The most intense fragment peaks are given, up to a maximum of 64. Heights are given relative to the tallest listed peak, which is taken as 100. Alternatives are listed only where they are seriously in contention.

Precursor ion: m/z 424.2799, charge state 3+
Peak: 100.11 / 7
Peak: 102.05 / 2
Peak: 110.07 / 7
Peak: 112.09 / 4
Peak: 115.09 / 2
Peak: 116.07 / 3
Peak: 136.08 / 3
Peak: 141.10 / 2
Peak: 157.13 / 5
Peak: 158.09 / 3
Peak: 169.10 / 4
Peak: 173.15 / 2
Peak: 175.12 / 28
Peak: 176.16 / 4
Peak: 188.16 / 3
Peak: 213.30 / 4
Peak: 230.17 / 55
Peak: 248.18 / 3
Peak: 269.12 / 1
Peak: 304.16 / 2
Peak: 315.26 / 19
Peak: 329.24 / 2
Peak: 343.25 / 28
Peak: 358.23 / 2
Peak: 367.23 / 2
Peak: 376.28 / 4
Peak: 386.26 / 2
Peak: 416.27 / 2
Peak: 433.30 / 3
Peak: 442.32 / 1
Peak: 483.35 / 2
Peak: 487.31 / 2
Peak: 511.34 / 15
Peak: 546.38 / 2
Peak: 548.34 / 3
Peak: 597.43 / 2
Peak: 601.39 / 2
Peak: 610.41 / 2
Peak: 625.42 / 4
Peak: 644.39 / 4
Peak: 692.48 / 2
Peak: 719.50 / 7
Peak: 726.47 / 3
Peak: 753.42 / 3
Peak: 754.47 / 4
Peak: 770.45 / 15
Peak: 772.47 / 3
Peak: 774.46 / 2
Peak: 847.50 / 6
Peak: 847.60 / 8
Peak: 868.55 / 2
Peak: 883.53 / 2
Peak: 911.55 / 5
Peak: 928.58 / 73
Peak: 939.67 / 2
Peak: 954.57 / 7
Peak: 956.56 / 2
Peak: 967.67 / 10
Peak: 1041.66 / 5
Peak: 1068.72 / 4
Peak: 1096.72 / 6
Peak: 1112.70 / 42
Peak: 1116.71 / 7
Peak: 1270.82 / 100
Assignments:
- imm. E, 102.05
- imm. R-17, 112.09
- y1-17, 158.09
- y1, 175.12
- intact tag, 230.17
- y2, 304.16
- a1, 315.26
- b1, 343.25
- y5^2, 416.27
- a3, 483.35
- b3, 511.34
- b4, 610.41
- int PAVK[+229.1629], 625.42
- y3-17, 644.39
- int PAVK[+229.1629]E, 754.47
- y6-17, 911.55
- y6, 928.58
- a5, 939.67
- b5, 967.67
- a6, 1068.72
- b6, 1096.72
- precursor, 1270.82
Match: [+229.1629]-IPAVK[+229.1629]ER
Posterior probability: 0.99
Other possibilities: nothing close
Mods: a TMT 6/10/11-plex tag on the N-terminus and a TMT 6/10/11-plex tag on K5
Error: +0.3 ppm
From protein: Heat shock protein 105 kDa (HSPH1, Q92598)
Organism: Homo sapiens
Measured neutral mass: 1269.818 Da
Order not shown by the fragments: none

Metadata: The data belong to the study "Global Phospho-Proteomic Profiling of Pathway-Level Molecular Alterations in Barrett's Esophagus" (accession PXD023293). Origin (species): Homo sapiens. Experimental condition: material: esophageal biopsy; multiplexed: Barrett's esophagus, paired adjacent normal and non-Barrett's control biopsies. Cleavage enzyme: trypsin. Note that the instrument was Q Exactive HF-X. The peak lists were processed by MaxQuant, which moves fragments of known charge to their 1+ m/z.